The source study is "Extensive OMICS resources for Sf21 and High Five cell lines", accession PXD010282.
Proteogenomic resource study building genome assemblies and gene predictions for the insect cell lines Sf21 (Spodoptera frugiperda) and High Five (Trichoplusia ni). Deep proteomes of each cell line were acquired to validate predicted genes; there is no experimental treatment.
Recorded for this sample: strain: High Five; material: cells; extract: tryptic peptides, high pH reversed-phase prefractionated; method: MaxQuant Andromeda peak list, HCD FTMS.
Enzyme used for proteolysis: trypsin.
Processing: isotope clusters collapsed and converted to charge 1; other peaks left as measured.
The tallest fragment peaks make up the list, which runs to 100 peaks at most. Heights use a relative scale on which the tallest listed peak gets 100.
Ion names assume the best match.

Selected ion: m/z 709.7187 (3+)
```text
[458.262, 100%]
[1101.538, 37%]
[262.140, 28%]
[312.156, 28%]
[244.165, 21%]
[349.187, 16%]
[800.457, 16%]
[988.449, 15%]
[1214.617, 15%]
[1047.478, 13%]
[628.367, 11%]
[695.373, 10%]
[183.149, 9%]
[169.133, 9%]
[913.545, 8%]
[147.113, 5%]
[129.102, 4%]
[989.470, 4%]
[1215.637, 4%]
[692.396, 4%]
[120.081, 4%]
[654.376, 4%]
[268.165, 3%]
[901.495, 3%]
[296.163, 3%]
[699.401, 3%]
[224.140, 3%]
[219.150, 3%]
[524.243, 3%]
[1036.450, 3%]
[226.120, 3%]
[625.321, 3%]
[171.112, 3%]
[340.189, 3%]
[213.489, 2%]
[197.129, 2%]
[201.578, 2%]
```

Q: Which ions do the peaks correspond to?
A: {"147.113": "y1", "244.165": "y2", "458.262": "y4", "628.367": "y6", "699.401": "y7", "800.457": "y8", "913.545": "y9", "296.163": "b3", "988.449": "b10", "1101.538": "b11", "1214.617": "b12", "129.102": "y1-H2O", "349.187": "b4-H2O", "268.165": "a3", "171.112": "int GI", "312.156": "int VDP"}

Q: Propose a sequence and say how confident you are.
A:
1. [Gln->pyro-Glu]-QAIADPHTGNLLLTAGIVDPK: 99%

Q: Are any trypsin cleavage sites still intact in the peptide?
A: Zero.

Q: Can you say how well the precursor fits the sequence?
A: Referenced to the computed m/z of 709.7197, the error is -1.4 ppm.